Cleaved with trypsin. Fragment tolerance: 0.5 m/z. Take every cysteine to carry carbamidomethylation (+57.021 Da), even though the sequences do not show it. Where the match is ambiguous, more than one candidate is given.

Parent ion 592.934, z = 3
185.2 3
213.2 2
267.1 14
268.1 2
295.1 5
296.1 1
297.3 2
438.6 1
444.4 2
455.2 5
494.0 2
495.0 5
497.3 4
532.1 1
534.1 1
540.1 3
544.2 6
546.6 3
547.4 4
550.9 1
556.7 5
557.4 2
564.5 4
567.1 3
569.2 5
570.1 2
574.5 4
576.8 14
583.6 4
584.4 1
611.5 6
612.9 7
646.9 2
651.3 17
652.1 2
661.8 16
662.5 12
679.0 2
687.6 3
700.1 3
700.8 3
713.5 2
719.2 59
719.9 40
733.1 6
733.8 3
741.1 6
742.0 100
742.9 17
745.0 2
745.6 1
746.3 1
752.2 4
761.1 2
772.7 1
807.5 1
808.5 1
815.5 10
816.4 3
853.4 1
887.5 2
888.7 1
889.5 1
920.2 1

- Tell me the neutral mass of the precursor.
  From (m/z − 1.00728) × 3 we get 1775.780 Da.

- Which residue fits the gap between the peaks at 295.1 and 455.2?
  Measured gap 160.1 versus residue mass 160.0: a match to cysteine (C) with carbamidomethylation.

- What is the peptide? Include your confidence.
  FFCTESEATSAGWRK
Confidence: 98%

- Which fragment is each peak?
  {"742.0": "y13(2+)", "661.8": "y12(2+)", "267.1": "a2", "815.5": "y14(2+)", "611.5": "y11(2+)", "295.1": "b2", "455.2": "b3"}